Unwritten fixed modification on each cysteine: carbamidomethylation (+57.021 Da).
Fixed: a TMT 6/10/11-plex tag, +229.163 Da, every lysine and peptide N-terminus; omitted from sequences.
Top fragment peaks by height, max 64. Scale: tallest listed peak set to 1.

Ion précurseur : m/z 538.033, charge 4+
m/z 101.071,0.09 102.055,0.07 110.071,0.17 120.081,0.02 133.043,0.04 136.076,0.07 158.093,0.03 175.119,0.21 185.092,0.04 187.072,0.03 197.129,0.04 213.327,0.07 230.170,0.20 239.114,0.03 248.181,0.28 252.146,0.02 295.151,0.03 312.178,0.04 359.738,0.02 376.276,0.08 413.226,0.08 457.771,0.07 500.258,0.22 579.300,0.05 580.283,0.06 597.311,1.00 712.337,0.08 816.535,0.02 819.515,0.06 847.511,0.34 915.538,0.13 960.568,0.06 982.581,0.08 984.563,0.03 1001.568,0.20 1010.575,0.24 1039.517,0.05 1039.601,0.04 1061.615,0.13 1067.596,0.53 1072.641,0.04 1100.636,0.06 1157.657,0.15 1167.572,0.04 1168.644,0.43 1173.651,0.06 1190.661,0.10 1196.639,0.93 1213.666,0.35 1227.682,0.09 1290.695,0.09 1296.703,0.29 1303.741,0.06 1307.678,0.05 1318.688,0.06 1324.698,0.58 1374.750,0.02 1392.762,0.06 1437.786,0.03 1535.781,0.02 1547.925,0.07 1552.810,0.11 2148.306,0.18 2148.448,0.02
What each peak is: 175.119 (y1 +R); 312.178 (y2 +H); 413.226 (y3 +T); 500.258 (y4 +S); 597.311 (y5 +P); 712.337 (y6 +D); 359.738 (b2^2 +MK); 847.511 (b3 +E); 1010.575 (b4 +Y); 1067.596 (b5 +G); 1196.639 (b6 +E); 1324.698 (b7 +Q); 1437.786 (b8 +I); 1552.810 (b9 +D); 158.093 (y1-NH3); 295.151 (y2-NH3); 579.300 (y5-H2O); 580.283 (y5-NH3); 1307.678 (b7-NH3); 1535.781 (b9-NH3); 819.515 (a3); 982.581 (a4); 1039.601 (a5); 1168.644 (a6); 1296.703 (a7); 185.092 (int(PS)); 187.072 (int(GE)); 239.114 (int(TH)); 101.071 (imm(Q)); 102.055 (imm(E)); 110.071 (imm(H)); 136.076 (imm(Y)); 230.170 (tag ion)
Top hit: MKEYGEQIDPSTHR
Assignment confidence: 0.99
Modifications: only the fixed ones
Chemical formula: C87[13C]8H151N23[15N]2O29S
Calculated mass: 2148.1039 Da
Bond coverage: 12 of 13
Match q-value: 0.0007
Organism: Homo sapiens
Order not fixed by the main ion series: M1-K2

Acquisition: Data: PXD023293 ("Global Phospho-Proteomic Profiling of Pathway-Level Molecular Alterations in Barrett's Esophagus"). The sample analysed here came from Homo sapiens. Conditions of this sample: material: esophageal biopsy; multiplexed: Barrett's esophagus, paired adjacent normal and non-Barrett's control biopsies. The proteins had been digested by trypsin. Analysis was carried out on Q Exactive HF-X. Multiply charged fragments may be listed at their singly charged m/z, since the data were charge-deconvoluted.